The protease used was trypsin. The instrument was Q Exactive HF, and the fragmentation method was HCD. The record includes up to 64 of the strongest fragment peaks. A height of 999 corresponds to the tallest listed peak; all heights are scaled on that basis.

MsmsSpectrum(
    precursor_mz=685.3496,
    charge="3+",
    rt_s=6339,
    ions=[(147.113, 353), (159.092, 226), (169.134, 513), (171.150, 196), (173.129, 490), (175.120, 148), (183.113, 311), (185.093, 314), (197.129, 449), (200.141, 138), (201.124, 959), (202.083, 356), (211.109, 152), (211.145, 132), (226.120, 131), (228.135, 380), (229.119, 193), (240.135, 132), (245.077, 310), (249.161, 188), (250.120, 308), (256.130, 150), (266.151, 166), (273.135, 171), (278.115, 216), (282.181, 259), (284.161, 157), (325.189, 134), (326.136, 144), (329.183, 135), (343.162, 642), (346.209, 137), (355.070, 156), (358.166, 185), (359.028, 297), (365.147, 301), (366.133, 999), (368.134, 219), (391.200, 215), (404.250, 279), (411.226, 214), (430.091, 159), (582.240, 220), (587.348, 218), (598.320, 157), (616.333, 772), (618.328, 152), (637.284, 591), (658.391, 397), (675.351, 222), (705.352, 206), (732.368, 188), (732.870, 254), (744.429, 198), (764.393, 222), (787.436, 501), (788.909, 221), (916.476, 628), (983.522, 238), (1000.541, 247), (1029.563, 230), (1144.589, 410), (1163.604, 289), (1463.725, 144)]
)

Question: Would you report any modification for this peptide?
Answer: No reportable modification.

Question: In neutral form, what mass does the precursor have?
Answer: 2053.027 Da [(m/z − 1.00728) × 3].

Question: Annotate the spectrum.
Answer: y1 (147.113), Imm-W (159.092), a2 (173.129), b2-H2O (183.113), b2 (201.124), int(SNY) (365.147), int(NYL) (391.200), y4 (404.250), y6-H2O (598.320), y6 (616.333), y11++ (675.351), b6 (705.352), y12++ (732.368), y12++ isotope (732.870), y7 (744.429), y13++ (788.909), y9-NH3 (983.522), y9 (1000.541), y10 (1163.604), y12 (1463.725)

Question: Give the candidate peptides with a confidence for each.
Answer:
#1 ISNYLNWYQQKPDGTVK, probability 99%

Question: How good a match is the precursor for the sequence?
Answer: The theoretical m/z is 685.3496, which gives an error of 0.0 ppm.